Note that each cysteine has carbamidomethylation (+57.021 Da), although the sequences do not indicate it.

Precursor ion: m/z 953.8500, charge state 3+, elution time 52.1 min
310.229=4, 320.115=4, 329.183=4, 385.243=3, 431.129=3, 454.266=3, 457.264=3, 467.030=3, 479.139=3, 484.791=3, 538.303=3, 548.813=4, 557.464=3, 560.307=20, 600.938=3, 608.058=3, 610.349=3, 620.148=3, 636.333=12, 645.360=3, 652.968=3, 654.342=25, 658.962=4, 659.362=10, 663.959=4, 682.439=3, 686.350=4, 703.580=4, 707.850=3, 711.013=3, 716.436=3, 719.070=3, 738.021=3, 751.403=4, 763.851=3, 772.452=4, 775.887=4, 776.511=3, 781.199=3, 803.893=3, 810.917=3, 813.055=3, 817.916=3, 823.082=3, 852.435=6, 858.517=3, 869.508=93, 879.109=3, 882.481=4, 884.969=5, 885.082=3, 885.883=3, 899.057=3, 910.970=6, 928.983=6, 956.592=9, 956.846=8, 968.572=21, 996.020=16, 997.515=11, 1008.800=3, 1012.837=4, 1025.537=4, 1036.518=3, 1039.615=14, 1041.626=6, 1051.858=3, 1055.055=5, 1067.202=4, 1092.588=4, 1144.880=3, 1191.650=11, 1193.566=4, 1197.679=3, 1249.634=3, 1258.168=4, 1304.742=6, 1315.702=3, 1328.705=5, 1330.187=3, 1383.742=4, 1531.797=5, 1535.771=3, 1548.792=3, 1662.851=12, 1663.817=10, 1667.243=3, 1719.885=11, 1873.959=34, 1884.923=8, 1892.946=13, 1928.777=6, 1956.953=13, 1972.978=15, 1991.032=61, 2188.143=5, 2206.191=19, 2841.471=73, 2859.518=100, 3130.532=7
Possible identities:
* EAKPEVPPMLVLDENGTAVPLVDLQGK (0.99)
Modifications: none
Elemental formula: C127H211N31O41S
Theoretical neutral mass: 2858.5099 Da
Precursor error: +6.4 ppm
Explained intensity: 60%
Bond coverage: 16 of 26
Source protein: Isoleucine--tRNA ligase (ileS, A5FM29)
Position in protein: 375-401
Species: Flavobacterium johnsoniae
Neutral mass: 2858.528 Da
Residues whose order the peaks leave open: E1-K3, P4-V6, P8-L10, D13-E14, D23-Q25, G26-K27
Matched peaks:
m/z 329.183: b3
m/z 454.266: internal KPEV
m/z 484.791: y9(2+)
m/z 560.307: y5
m/z 636.333: b6-H2O
m/z 654.342: b6
m/z 659.362: y6
m/z 751.403: b7
m/z 772.452: y7
m/z 869.508: y8
m/z 910.970: b17(2+)
m/z 968.572: y9
m/z 996.020: b19(2+)
m/z 1039.615: y10
m/z 1055.055: y20(2+)
m/z 1092.588: b10
m/z 1191.650: b11
m/z 1197.679: y12
m/z 1304.742: b12
m/z 1328.705: b25(2+)
m/z 1531.797: b14-NH3
m/z 1548.792: b14
m/z 1662.851: b15
m/z 1719.885: b16
m/z 1873.959: b18-H2O
m/z 1972.978: b19-H2O
m/z 1991.032: b19
m/z 2188.143: y21-H2O
m/z 2206.191: y21
m/z 2859.518: precursor

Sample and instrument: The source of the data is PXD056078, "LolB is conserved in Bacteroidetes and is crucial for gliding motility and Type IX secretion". Derived from Flavobacterium johnsoniae. Digestion of the proteins employed trypsin. The measurements were made on timsTOF Pro.